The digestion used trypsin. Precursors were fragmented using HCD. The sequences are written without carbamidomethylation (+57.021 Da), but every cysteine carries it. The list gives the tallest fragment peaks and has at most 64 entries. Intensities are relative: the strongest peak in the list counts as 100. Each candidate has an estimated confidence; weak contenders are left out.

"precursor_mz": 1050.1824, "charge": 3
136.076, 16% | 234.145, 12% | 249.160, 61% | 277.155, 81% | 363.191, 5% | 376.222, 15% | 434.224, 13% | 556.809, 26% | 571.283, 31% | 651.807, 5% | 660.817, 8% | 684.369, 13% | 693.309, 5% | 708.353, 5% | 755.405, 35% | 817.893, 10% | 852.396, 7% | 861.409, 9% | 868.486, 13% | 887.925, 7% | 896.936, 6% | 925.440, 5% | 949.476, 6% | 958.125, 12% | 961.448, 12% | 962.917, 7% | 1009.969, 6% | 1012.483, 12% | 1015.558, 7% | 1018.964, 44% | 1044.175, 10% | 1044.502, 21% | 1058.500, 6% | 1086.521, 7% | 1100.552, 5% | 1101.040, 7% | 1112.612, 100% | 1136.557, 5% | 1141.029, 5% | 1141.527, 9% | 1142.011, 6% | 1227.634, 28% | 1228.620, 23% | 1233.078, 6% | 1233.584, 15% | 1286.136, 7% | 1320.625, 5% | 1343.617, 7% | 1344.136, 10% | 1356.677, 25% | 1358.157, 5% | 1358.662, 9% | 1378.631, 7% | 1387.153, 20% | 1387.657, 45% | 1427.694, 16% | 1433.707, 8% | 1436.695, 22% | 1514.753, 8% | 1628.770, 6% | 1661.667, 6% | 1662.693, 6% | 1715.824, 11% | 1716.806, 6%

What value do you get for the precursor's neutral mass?
3147.525 Da, from (m/z − 1.00728) × 3.

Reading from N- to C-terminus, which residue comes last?
K = lysine.

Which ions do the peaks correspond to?
1112.61 y10, 277.16 b2, 249.16 a2, 1387.66 y26 2+ 13C, 1018.96 b19 2+, 755.41 y7, 571.28 y5, 1227.63 y11, 556.81 y10 2+, 1356.68 y12, 1228.62 y23 2+, 1436.70 y27 2+, 1044.50 parent-NH3 3+, 1387.15 y26 2+, 136.08 Imm-Y, 1233.58 b11, 376.22 b3, 868.49 y8, 434.22 y4, 684.37 y6, 1012.48 y28 3+, 961.45 b18 2+, 234.15 y2, 958.13 y27 3+, 1715.82 y16, 817.89 b15 2+, 1044.18 parent-H2O 3+, 861.41 b16 2+, 1358.66 b25 2+ 13C, 1141.53 b21 2+ 13C, 1514.75 y14, 1433.71 b13, 660.82 b12 2+, 887.93 b17-H2O 2+, 1378.63 y26-NH3 2+, 852.40 b16-H2O 2+, 1286.14 y24 2+, 1086.52 b10, 1015.56 y9, 1233.08 b23 2+, 949.48 b9, 1009.97 b19-H2O 2+, 896.94 b17 2+, 1320.63 b12, 1100.55 y20 2+, 651.81 b12-H2O 2+, 1358.16 b25 2+, 1141.03 b21 2+, 693.31 b6, 363.19 y3, 708.35 b13-H2O 2+

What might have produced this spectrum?
  IYVSDDGKAHFSISNSAEDPFIAIHAESK (99%)